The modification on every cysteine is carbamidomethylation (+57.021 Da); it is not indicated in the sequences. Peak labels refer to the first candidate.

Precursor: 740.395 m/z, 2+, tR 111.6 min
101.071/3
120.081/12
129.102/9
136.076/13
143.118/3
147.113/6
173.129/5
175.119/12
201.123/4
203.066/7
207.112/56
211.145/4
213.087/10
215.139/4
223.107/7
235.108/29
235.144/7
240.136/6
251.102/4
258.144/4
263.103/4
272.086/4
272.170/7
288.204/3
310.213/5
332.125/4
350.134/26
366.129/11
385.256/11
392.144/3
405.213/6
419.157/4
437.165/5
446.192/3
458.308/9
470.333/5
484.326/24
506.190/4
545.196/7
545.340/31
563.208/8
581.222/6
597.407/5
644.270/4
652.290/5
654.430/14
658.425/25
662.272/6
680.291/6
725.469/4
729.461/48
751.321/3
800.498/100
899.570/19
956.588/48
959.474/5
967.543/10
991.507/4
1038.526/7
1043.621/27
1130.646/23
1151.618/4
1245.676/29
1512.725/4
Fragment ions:
imm F 120.081
internal IS-CO 173.129
y(1) 175.119
internal IS 201.123
internal DS 203.066
a(2) 207.112
b(2) 235.108
internal ISG-H2O 240.136
internal ISG 258.144
internal FD 263.103
y(2) 288.204
b(3)-H2O 332.125
b(3) 350.134
b(4)-H2O 419.157
b(4) 437.165
y(4) 458.308
b(5)-H2O 506.190
y(5) 545.340
b(6)-H2O 563.208
b(6) 581.222
a(7) 652.290
y(6) 658.425
b(7)-H2O 662.272
b(7) 680.291
y(7) 729.461
b(8) 751.321
y(8) 800.498
y(9) 899.570
y(10) 956.588
y(11) 1043.621
y(12) 1130.646
y(13) 1245.676
Proposed peptide: SFDSSGVAAISGLIR (confidence 0.99)
PTMs: none
Formula: C64H106N18O22
Intensity explained: 73%
Bonds covered: 12 of 14
Order not fixed by the main ion series: S1-F2, G12-L13

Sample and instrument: Protein digestion was performed with trypsin. Tandem mass spectra were obtained on Orbitrap Exploris 480 by means of HCD fragmentation.